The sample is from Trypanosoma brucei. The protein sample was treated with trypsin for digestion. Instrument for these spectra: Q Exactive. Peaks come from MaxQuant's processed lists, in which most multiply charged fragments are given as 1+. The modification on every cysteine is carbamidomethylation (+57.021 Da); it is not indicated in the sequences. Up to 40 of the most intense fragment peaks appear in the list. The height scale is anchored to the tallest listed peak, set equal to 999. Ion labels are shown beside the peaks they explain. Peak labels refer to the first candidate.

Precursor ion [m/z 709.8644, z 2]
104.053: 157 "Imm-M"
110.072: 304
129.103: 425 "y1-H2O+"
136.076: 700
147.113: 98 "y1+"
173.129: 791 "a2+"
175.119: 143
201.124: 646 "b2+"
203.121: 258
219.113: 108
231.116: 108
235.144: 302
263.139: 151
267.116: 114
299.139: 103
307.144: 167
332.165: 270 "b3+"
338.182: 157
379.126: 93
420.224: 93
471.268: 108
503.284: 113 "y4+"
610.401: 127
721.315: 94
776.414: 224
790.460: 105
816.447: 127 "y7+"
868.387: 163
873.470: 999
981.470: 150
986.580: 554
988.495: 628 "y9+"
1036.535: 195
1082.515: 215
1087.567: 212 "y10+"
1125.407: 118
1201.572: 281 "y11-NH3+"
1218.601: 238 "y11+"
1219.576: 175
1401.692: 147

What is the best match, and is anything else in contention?
TVMVGDAEIDLQK
Confidence: 98%

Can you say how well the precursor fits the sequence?
Theory gives m/z 709.8634; the error is then +1.4 ppm.

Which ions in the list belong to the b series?
b2 and b3.

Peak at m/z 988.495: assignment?
m/z 988.495 is due to y9+, that is, the last 9 residues (GDAEIDLQK), charge 1+.